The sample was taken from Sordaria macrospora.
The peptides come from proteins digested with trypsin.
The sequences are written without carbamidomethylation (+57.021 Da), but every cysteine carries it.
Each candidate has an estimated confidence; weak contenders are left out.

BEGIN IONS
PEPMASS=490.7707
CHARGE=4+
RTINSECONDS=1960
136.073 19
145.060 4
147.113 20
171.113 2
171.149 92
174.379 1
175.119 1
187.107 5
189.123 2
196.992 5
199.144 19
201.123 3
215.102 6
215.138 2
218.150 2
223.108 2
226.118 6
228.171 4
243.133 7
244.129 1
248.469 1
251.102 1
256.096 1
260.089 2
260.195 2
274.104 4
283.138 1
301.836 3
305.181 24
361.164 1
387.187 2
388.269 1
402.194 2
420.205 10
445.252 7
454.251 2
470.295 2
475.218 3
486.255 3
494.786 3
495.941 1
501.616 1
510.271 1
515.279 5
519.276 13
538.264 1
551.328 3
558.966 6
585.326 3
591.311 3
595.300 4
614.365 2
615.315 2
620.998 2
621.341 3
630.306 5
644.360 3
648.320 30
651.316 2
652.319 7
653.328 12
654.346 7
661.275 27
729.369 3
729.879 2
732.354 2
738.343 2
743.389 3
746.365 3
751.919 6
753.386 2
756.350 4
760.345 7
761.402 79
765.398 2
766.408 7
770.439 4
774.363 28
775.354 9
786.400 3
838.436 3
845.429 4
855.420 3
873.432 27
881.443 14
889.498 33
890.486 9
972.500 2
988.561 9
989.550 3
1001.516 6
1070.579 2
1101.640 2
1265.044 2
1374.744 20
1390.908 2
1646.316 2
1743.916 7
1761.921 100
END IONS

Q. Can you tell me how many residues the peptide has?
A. It contains 19 residues.

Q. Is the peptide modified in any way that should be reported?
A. The answer is no.

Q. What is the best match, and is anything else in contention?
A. {"VVSGDKSGEIVKLEVDSAK": "99%"}

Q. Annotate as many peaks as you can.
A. 145.06 (SG internal), 147.11 (y1), 171.15 (a2), 187.11 (VS internal), 199.14 (b2), 201.12 (y2-NH3), 215.10 (VD internal), 215.14 (EI-CO internal), 218.15 (y2), 228.17 (VK internal), 243.13 (EI internal), 244.13 (DK internal), 260.09 (SGD internal), 274.10 (SGE internal), 305.18 (y3), 387.19 (SGEI internal), 402.19 (y4-H2O), 420.21 (y4), 445.25 (y8²⁺), 470.30 (EIVK internal), 494.79 (y9²⁺), 501.62 (y14³⁺), 519.28 (y5), 551.33 (y10²⁺), 558.97 (y16³⁺), 621.00 (y18³⁺), 630.31 (y6-H2O), 644.36 (y12²⁺), 648.32 (y6), 743.39 (y7-H2O), 751.92 (y14²⁺), 761.40 (y7), 889.50 (y8), 972.50 (b10), 988.56 (y9), 1101.64 (y10), 1374.74 (y13), 1743.92 (y17-H2O), 1761.92 (y17)